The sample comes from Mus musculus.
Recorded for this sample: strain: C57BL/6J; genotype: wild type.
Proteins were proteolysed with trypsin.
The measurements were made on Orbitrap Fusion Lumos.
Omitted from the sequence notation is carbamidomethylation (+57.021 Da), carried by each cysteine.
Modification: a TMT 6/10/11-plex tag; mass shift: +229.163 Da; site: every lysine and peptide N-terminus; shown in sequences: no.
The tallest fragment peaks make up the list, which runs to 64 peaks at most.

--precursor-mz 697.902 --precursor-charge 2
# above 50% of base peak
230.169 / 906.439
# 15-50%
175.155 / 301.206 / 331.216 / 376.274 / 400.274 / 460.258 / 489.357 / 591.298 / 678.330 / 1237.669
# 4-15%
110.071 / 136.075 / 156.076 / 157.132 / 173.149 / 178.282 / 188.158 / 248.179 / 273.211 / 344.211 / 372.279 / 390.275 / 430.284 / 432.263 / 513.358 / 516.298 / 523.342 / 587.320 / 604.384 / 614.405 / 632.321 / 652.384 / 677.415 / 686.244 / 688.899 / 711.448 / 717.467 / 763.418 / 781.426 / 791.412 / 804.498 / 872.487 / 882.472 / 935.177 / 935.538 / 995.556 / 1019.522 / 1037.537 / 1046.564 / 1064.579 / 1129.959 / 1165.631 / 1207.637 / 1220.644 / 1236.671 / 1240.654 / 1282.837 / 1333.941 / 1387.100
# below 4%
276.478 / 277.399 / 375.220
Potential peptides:
* TEMSLDLK	almost certain, 99%
Monoisotopic mass: 1393.7892 Da
Explained intensity: 51%
Protein: Transport and Golgi organization protein 1 homolog (Mia3, Q8BI84)
Position in protein: 271-278
Species: Mus musculus
Fragment matches:
ion	m/z
tag ion	230.169
b_1	331.216
y_1	376.274
a_2	432.263
b_2	460.258
y_2	489.357
b_3	591.298
y_3	604.384
b_4	678.330
parent-H2O^2	688.899
y_4	717.467
a_5	763.418
b_5	791.412
y_5	804.498
b_6	906.439
y_6	935.538
b_7	1019.522
y_7-H2O	1046.564
y_7	1064.579